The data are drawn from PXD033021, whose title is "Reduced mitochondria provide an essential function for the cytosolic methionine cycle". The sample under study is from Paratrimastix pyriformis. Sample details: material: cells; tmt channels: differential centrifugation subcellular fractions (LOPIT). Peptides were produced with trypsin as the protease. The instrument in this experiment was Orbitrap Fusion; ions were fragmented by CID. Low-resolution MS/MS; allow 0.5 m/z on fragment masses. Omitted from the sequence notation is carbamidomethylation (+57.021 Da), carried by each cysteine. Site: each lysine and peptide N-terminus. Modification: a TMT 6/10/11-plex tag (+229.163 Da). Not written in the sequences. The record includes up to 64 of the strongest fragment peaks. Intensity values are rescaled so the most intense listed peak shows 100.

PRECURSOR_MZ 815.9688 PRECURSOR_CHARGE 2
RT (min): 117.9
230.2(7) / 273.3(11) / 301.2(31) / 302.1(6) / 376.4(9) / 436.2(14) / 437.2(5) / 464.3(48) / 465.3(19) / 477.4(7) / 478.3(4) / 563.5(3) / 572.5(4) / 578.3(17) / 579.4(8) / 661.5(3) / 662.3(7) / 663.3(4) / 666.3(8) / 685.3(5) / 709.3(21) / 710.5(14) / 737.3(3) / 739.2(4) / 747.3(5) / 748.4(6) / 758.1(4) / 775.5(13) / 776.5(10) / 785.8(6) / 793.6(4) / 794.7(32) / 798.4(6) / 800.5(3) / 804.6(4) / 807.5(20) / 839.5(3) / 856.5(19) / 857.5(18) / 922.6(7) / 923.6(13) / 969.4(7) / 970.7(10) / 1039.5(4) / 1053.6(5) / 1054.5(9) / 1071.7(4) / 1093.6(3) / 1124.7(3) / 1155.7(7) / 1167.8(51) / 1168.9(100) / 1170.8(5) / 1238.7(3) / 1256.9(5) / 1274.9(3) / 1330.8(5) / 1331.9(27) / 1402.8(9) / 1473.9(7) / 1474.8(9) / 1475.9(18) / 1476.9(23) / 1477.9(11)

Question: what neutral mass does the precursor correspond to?
By the relation M = (m/z − 1.00728) × 2, M is 1629.923 Da.

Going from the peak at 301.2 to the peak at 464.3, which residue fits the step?
The gap equals 163.1 and corresponds to tyrosine (Y), which has a residue mass of 163.1.

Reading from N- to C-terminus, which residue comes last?
Lysine, i.e. K.

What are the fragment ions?
a_1 (273.3) | b_1 (301.2) | y_1 (376.4) | a_2 (436.2) | b_2 (464.3) | b_2 13C (465.3) | y_2 (477.4) | y_3 (578.3) | y_3 13C (579.4) | b_4 (662.3) | y_4 (709.3) | b_5 (775.5) | y_5-NH3 (839.5) | y_5 (856.5) | b_6 (922.6) | y_8 (1167.8) | y_9 (1330.8)

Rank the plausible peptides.
* AYPTLFMTTK (99%)

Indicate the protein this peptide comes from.
SH3 domain-containing protein (PAPYR_6438, A0ABQ8UF51), residues 1568 to 1577.